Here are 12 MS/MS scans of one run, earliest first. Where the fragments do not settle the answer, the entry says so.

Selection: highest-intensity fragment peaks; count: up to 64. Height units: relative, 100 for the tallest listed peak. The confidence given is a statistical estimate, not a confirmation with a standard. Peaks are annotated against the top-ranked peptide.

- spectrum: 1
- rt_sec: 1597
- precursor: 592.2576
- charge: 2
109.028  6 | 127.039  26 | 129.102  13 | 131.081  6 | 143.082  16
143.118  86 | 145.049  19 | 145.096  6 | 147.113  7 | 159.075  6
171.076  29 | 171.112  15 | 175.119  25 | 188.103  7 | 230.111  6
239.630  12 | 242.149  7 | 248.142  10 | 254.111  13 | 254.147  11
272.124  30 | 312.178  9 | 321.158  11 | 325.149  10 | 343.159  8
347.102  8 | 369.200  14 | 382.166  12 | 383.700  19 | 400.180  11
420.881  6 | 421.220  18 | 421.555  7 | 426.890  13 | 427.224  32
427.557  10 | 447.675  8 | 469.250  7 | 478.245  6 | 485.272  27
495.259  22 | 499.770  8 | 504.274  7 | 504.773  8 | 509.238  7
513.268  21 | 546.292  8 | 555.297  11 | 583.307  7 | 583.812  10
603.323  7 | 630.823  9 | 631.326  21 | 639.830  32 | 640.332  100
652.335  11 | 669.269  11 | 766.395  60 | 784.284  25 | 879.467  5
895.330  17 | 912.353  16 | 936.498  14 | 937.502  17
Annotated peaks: {"y7-NH3+": 895.330, "y7+": 912.353, "y1-H2O+": 129.102, "y2+": 321.158, "b3-H2O+": 254.147, "y5+": 669.269, "y7-H2O++": 447.675, "y1+": 147.113, "y4+": 509.238, "a2+": 131.081, "b2+": 159.075}
Suggested sequence: GTIQDC(+57.02)STC(+71.04)K
Certainty: toss-up, 40%
Alternative assignments: something else (toss-up, 60%)

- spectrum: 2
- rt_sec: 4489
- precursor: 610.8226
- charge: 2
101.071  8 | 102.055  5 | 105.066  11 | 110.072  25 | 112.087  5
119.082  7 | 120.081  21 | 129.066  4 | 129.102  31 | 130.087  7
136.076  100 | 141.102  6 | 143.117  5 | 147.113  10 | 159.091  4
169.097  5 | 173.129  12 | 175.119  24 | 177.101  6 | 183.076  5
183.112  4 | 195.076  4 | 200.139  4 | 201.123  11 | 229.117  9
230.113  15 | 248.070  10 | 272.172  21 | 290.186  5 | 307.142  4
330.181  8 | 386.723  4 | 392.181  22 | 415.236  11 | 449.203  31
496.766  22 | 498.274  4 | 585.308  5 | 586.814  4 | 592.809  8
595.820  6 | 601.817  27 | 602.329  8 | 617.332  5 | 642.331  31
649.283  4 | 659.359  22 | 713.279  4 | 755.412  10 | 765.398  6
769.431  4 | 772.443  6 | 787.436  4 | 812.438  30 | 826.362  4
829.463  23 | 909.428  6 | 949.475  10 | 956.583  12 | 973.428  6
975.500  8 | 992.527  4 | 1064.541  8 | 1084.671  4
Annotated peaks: {"immonium Y": 136.076, "y6-NH3+": 642.331, "b4+": 449.203, "y8-NH3+": 812.438, "precursor-H2O++": 601.817, "y1+": 175.119, "y8+": 829.463, "y6+": 659.359, "b3+": 392.181, "y9++": 496.766, "y2+": 272.172, "a2+": 201.123, "y8++": 415.236, "b9+": 949.475, "y7-NH3+": 755.412, "b2+": 229.117, "y5+": 602.329, "y6++": 330.181, "y9-NH3+": 975.500, "y7+": 772.443, "y5-NH3+": 585.308, "immonium R-NH3": 112.087, "y9+": 992.527, "y7++": 386.723, "y4-NH3+": 498.274}
Suggested sequence: (+27.99)-SLYGLGSSRPR
Certainty: very likely, 85%
Alternative assignments: S(+27.99)LYGLGSSRPR (long shot, 5%)
The doubt is over which residue is modified.
Elemental formula: C52H85N17O17 | Error: -0.2 ppm | Backbone bonds with an ion: 7 of 10 | Order not shown by the fragments: S1-L2, S7-R9

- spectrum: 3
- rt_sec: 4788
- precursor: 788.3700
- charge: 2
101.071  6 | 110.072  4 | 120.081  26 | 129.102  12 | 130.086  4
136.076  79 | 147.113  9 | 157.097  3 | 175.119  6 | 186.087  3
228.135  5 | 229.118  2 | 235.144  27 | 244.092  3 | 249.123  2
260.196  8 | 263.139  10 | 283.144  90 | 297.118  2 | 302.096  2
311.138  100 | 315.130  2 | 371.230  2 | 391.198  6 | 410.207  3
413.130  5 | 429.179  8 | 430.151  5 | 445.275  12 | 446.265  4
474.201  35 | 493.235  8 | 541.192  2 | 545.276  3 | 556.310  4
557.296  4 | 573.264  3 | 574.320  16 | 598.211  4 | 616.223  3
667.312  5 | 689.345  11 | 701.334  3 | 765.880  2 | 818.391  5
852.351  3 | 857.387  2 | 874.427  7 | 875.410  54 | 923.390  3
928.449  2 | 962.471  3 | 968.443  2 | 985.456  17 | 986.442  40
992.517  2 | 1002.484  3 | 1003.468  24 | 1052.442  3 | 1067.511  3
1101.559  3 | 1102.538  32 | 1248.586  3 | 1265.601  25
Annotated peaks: {"b2+": 311.138, "a2+": 283.144, "immonium Y": 136.076, "y8+": 875.410, "y9-NH3+": 986.442, "b3+": 474.201, "y10+": 1102.538, "int(YV-CO)": 235.144, "immonium F": 120.081, "y11+": 1265.601, "y9+": 1003.468, "y9-H2O+": 985.456, "y5+": 574.320, "y1-H2O+": 129.102, "y4+": 445.275, "y6+": 689.345, "int(YV)": 263.139, "y1+": 147.113, "y2+": 260.196, "y9-H2O++": 493.235, "int(YVQ)": 391.198, "immonium Q": 101.071, "y7+": 818.391, "int(VQ)": 228.135, "y1-NH3+": 130.086, "y5-NH3+": 557.296, "int(FYV)": 410.207, "int(QG)": 186.087, "b5+": 701.334, "y3-NH3+": 371.230, "int(QGE-H2O)": 297.118, "int(QGE)": 315.130, "int(GED)": 302.096}
Suggested sequence: YFYVQGEDQ(+0.98)GQLK
Certainty: toss-up, 50%
Alternative assignments: YFYVQGEDQGQ(+0.98)LK (toss-up, 50%)
The doubt is over which residue is modified.

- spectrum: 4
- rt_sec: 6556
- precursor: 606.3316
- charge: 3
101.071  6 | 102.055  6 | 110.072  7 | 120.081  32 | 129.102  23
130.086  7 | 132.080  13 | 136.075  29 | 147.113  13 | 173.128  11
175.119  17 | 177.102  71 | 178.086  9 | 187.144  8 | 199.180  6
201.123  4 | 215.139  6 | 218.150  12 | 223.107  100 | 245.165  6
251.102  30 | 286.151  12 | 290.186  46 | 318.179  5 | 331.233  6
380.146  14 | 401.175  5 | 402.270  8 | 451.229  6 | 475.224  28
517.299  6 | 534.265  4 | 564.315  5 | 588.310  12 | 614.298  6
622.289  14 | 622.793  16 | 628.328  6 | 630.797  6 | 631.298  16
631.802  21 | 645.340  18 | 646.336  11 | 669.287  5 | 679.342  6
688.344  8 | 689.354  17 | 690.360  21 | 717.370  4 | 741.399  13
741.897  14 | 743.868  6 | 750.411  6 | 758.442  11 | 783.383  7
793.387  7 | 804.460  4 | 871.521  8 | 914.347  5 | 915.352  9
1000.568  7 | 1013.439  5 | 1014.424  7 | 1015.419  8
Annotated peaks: {"a1+": 177.102, "a2+": 290.186, "immonium F": 120.081, "y1-H2O+": 129.102, "y13-NH3++": 741.897, "y13-H2O++": 741.399, "y1+": 147.113, "y2+": 218.150, "y7+": 758.442, "y8+": 871.521, "y4+": 402.270, "y9+": 1000.568, "y1-NH3+": 130.086, "immonium Q": 101.071, "y5+": 517.299, "y6-NH3+": 628.328, "y13++": 750.411, "immonium E": 102.055, "y3+": 331.233, "b2+": 318.179, "y2-NH3+": 201.123}
Suggested sequence: (+57.02)-FLQENKELLQDALAK
Certainty: likely, 70%
Alternative assignments: something else (long shot, 30%)

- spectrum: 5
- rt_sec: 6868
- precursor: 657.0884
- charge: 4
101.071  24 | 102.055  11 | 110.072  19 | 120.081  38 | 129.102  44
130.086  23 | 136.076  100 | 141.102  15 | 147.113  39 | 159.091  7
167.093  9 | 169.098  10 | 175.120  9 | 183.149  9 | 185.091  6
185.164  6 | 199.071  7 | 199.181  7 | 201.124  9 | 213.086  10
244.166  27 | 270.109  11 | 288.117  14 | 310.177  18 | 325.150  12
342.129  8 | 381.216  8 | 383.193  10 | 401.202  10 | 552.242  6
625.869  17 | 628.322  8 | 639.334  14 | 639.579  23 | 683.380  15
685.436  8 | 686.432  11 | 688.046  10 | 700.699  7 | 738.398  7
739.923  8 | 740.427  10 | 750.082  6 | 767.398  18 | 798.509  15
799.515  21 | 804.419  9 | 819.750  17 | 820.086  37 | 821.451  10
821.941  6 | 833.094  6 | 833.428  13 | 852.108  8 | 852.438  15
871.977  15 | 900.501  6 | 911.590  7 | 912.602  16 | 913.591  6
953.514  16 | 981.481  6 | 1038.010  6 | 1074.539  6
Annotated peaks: nothing assigned
Suggested sequence: unidentified

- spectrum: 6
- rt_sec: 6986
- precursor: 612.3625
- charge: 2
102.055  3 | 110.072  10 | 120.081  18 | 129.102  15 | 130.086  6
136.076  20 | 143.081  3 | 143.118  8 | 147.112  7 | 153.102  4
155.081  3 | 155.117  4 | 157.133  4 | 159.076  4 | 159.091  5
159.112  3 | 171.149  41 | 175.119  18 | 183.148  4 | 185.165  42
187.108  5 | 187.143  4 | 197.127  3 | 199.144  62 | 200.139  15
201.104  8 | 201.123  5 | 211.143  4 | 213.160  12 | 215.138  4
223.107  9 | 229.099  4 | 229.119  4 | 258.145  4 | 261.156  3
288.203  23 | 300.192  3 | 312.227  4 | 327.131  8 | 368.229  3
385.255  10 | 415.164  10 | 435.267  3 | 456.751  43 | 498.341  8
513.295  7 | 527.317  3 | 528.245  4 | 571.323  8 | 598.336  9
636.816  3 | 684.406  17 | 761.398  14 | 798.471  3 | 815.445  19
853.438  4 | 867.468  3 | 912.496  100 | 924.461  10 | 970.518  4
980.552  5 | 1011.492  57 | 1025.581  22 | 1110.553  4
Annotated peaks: {"y7+": 912.496, "b2+": 199.144, "y7++": 456.751, "int(VL-CO)": 185.165, "a2+": 171.149, "y2+": 288.203, "y8+": 1025.581, "y6+": 815.445, "y1+": 175.119, "y5+": 684.406, "int(VL)": 213.160, "int(PME(+57.02))": 415.164, "y3+": 385.255, "y4+": 498.341, "int(PM-CO)": 201.104, "y8++": 513.295, "int(PM)": 229.099, "int(LP)": 211.143, "int(LP-CO)": 183.148, "b3+": 312.227, "int(LPME(+57.02))": 528.245, "y3-NH3+": 368.229}
Suggested sequence: VVLPME(+57.02)LPIR
Certainty: likely, 75%
Alternative assignments: something else (long shot, 25%)

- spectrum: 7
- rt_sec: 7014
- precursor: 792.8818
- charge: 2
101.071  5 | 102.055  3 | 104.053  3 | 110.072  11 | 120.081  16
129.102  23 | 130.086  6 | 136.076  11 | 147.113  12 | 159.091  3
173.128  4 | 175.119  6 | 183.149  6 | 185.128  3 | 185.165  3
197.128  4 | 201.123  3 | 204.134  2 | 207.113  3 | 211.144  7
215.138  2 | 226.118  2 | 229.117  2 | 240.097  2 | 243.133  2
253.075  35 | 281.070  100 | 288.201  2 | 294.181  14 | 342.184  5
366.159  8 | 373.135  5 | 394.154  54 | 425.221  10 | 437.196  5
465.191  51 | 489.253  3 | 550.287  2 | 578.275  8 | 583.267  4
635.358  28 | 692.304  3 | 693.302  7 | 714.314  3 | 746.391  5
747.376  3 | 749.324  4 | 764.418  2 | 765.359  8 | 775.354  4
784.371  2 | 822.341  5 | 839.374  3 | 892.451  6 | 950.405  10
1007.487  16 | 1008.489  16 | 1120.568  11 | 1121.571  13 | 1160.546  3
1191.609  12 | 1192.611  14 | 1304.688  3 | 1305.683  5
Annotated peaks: {"b2+": 281.070, "b3+": 394.154, "b4+": 465.191, "a2+": 253.075, "y5+": 635.358, "y1-H2O+": 129.102, "y8+ 13C": 1008.489, "y8+": 1007.487, "immonium F": 120.081, "y10+ 13C": 1192.611, "y2+": 294.181, "y9+ 13C": 1121.571, "y10+": 1191.609, "y1+": 147.113, "y9+": 1120.568, "immonium H": 110.072, "b8+": 950.405, "y3+": 425.221, "a3+": 366.159, "b5+": 578.275, "b6+": 693.302, "int(PL)": 211.144, "y1-NH3+": 130.086, "int(PL-CO)": 183.149, "y7+": 892.451, "int(PLM)": 342.184, "int(DEQ)": 373.135, "immonium Q": 101.071, "b7+": 822.341, "y6-NH3+": 746.391, "a4+": 437.196, "int(ID-CO)": 201.123, "int(LA)": 185.128, "immonium E": 102.055, "int(PLMF)": 489.253, "y11+": 1304.688, "b10+": 1160.546, "immonium M": 104.053, "int(ID)": 229.117, "precursor-NH3++": 784.371, "int(QP)": 226.118}
Suggested sequence: C(+39.99)HLAIDEQPLMFK
Certainty: likely, 75%
Alternative assignments: something else (long shot, 25%)

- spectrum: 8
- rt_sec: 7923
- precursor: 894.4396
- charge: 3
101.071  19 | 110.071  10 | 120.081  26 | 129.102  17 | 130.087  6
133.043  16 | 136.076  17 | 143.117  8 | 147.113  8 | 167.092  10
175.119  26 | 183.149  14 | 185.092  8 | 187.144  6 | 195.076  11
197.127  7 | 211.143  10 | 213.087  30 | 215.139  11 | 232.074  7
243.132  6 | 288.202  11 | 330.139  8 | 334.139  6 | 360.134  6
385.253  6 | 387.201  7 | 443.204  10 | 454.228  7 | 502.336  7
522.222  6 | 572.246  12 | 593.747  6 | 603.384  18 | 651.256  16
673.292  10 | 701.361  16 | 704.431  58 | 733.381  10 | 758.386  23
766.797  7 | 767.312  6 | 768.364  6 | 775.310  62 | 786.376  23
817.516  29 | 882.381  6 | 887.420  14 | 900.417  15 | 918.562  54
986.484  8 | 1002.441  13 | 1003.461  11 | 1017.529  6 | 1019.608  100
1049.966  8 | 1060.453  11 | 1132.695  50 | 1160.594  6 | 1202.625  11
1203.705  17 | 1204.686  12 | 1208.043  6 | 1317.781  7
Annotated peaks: {"y9+": 1019.608, "b13++": 775.310, "y6+": 704.431, "y8+": 918.562, "y10+": 1132.695, "y7+": 817.516, "y1+": 175.119, "immonium F": 120.081, "a6+": 758.386, "b6+": 786.376, "y5+": 603.384, "immonium C(cam)": 133.043, "b7+": 900.417, "b4+": 572.246, "b8+": 1060.453, "int(TL)": 215.139, "y2+": 288.202, "b5+": 673.292, "b3+": 443.204, "immonium H": 110.071, "int(GSNA)": 330.139, "b13-NH3++": 766.797, "int(TL-H2O)": 197.127, "y12+": 1317.781, "y4+": 502.336, "int(TL-CO)": 187.144, "b6-H2O+": 768.364, "b15++": 882.381, "b8-NH3++": 522.222}
Suggested sequence: TFH(+57.02)ETLNC(+57.02)C(+57.02)GSNALTTLTTTILR
Certainty: toss-up, 50%
Alternative assignments: (+57.02)-TFHETLNC(+57.02)C(+57.02)GSNALTTLTTTILR (long shot, 25%); something else (long shot, 25%)
The doubt is over which residue is modified.

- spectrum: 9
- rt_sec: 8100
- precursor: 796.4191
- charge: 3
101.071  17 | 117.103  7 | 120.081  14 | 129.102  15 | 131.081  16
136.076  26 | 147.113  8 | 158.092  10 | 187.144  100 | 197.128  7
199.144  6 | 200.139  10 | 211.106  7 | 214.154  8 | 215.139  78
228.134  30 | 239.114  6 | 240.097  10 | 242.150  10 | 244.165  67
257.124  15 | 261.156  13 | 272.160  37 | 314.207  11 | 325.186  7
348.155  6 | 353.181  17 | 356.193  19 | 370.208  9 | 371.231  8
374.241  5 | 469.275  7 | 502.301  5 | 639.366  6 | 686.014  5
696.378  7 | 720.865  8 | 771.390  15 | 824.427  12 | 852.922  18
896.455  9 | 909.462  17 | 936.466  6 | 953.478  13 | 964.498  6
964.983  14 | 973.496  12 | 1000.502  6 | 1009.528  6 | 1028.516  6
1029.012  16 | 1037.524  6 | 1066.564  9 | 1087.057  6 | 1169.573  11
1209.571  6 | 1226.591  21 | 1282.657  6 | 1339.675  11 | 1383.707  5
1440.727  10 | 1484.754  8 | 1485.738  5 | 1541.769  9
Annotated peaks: {"a2+": 187.144, "b2+": 215.139, "int(VQ)": 228.134, "immonium Y": 136.076, "y9+": 1226.591, "int(VQQ)": 356.193, "y13++": 852.922, "immonium Q": 101.071, "y14++": 909.462, "y16-NH3++": 1029.012, "y2++": 131.081, "y1-H2O+": 129.102, "int(QQ)": 257.124, "y12++": 771.390, "y15-NH3++": 964.983, "y7+": 953.478, "y2+": 261.156, "y15++": 973.496, "y10+": 1339.675, "b3+": 314.207, "int(VQ-CO)": 200.139, "y11+": 1440.727, "int(QL)": 242.150, "y12+": 1541.769, "int(QQL)": 370.208, "y8+": 1066.564, "y11++": 720.865, "int(QL-CO)": 214.154, "y1+": 147.113, "int(LVQQ)": 469.275, "y5+": 696.378, "b2-H2O+": 197.128, "y17++": 1087.057, "y16-H2O++": 1028.516, "y16++": 1037.524, "y9-NH3+": 1209.571, "y4+": 502.301, "y3+": 374.241}
Suggested sequence: TLVQQLYTTLC(+57.02)IEQH(+57.02)QLNK
Certainty: likely, 75%
Alternative assignments: something else (long shot, 25%)

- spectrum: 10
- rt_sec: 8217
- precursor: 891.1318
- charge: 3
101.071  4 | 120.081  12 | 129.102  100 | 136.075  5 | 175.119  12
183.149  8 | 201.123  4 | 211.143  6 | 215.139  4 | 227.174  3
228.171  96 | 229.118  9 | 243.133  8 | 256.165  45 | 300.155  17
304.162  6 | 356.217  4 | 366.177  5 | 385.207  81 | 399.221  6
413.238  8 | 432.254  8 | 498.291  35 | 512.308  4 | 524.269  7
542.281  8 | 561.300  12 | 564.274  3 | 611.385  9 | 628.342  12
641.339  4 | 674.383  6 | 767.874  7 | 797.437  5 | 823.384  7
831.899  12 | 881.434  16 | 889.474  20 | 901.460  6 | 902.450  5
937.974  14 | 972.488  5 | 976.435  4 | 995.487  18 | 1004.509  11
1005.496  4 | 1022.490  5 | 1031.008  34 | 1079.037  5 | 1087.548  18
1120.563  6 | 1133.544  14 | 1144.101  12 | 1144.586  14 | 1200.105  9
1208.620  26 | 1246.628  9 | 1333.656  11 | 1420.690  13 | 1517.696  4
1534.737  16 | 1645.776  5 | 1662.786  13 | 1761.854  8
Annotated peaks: {"a1+": 129.102, "a2+": 228.171, "b3+": 385.207, "b2+": 256.165, "b4+": 498.291, "y18++": 1031.008, "y21++": 1208.620, "y7+": 889.474, "y17++": 995.487, "y19++": 1087.548, "int(LAD)": 300.155, "y13+": 1534.737, "y15++": 881.434, "y16++": 937.974, "y9+": 1133.544, "y12+": 1420.690, "y14+": 1662.786, "y1+": 175.119, "y20++": 1144.101, "y4+": 561.300, "y14++": 831.899, "y11+": 1333.656, "y8+": 1004.509, "y21-NH3++": 1200.105, "int(VE)": 229.118, "y10+": 1246.628, "y3+": 432.254, "int(EL)": 243.133, "int(LLAD)": 413.238, "y15+": 1761.854, "y14-NH3++": 823.384, "y13++": 767.874, "int(ADIV)": 399.221, "y2+": 304.162, "y5+": 674.383, "y14-NH3+": 1645.776, "y18-NH3++": 1022.490, "y19-NH3++": 1079.037, "b7+": 797.437, "int(ELL)": 356.217, "int(SL)": 201.123, "int(EL-CO)": 215.139, "immonium Q": 101.071, "y13-NH3+": 1517.696, "int(LL)": 227.174}
Suggested sequence: (+57.02)-VVELLADIVQNSSLEDSQIEKER
Certainty: likely, 70%
Alternative assignments: something else (long shot, 30%)

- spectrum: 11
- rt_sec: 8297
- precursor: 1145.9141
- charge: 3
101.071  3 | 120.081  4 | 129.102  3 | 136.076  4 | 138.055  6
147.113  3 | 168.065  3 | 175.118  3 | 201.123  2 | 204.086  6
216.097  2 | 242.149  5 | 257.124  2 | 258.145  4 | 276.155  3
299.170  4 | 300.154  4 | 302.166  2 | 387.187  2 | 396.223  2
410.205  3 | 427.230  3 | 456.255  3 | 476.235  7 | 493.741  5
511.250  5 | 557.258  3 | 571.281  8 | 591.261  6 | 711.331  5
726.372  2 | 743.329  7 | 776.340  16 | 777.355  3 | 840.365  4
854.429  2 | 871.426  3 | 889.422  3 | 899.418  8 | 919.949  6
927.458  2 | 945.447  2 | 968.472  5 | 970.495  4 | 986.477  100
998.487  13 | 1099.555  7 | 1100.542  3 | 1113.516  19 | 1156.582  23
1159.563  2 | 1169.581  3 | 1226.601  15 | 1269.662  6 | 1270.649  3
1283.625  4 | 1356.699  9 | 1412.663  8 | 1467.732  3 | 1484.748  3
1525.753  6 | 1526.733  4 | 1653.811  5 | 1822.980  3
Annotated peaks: {"y9+": 986.477, "y11+": 1156.582, "b11+": 1113.516, "y7+": 776.340, "b12+": 1226.601, "b10+": 998.487, "y13+": 1356.699, "b9+": 899.418, "b5+": 571.281, "b14+": 1412.663, "y4+": 476.235, "y10+": 1099.555, "b7+": 743.329, "y5+": 591.261, "b15+": 1525.753, "b18++": 919.949, "y12+": 1269.662, "y9-H2O+": 968.472, "int(PLGQD)": 511.250, "int(LQ)": 242.149, "b16+": 1653.811, "y9++": 493.741, "b3+": 300.154, "a10+": 970.495, "b13+": 1283.625, "y2-H2O+": 258.145, "int(QGL)": 299.170, "y1-H2O+": 129.102, "y1+": 147.113, "y8+": 889.422, "immonium Q": 101.071, "b11++": 557.258, "y14+": 1484.748, "y2+": 276.155, "b4+": 456.255, "a9+": 871.426, "y14-NH3+": 1467.732, "int(LQQG)": 427.230, "int(QQ)": 257.124, "int(SL)": 201.123, "int(QS)": 216.097, "int(PLGQ)": 396.223, "y3-H2O+": 387.187}
Suggested sequence: ALDRN(+0.98)GDGVVDIGELQQGLQSLGIPLGQDAEEK
Certainty: near certain, 98%
Elemental formula: C145H239N41O55 | Error: +1.1 ppm | Backbone bonds with an ion: 25 of 32 | Order not shown by the fragments: A1-D3, G6-D7, G8-V9, Q17-G18, G27-Q28, A30-E31

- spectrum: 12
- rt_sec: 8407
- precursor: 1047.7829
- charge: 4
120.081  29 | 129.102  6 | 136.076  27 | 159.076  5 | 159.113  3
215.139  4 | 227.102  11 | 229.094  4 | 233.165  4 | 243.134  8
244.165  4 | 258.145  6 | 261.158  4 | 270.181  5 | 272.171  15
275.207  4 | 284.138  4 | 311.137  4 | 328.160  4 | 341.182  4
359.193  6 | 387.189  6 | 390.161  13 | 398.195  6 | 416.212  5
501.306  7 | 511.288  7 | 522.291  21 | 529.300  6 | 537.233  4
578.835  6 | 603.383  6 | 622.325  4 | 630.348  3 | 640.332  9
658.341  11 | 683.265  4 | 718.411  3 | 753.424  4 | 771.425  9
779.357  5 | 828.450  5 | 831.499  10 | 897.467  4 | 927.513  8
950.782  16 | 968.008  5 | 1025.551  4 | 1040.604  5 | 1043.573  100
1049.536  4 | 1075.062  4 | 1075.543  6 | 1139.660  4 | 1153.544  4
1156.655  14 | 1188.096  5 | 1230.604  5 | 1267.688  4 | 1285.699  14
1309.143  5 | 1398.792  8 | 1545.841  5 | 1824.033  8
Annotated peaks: nothing assigned
Suggested sequence: not identified

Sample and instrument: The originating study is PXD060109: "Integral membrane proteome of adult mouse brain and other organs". Species sampled: Mus musculus. The protease used was trypsin.